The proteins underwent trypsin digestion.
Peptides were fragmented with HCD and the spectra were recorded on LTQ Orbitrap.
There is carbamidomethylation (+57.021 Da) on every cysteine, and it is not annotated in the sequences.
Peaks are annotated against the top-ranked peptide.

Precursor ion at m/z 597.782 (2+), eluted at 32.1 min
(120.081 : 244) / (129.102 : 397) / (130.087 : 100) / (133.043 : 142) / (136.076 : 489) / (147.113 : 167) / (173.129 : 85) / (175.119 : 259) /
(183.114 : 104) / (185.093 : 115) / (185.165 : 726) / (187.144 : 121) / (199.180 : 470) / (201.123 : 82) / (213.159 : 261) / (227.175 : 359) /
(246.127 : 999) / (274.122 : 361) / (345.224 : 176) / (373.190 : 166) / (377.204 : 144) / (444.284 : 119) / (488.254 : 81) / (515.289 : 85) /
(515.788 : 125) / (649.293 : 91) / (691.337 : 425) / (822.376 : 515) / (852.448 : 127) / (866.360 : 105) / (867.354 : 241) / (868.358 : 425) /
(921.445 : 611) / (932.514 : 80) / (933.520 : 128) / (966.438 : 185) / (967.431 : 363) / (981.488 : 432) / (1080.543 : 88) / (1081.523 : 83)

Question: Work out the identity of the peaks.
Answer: 175.12 (y1 +R); 345.22 (y3 +GL); 691.34 (y7); 822.38 (y8 +M); 921.45 (y9 +V); 274.12 (b2 +CI); 373.19 (b3 +V); 133.04 (a1); 246.13 (a2)

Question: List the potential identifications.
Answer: CIVMGSSDGLR - 99%

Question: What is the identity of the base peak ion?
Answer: The signal at m/z 246.127 is annotated a2: the first 2 residues (CI), charge 1+, minus CO.

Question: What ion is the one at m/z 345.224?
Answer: The signal at m/z 345.224 is annotated y3: the last 3 residues (GLR), charge 1+.

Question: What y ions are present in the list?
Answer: y1, y3, y7, y8 and y9.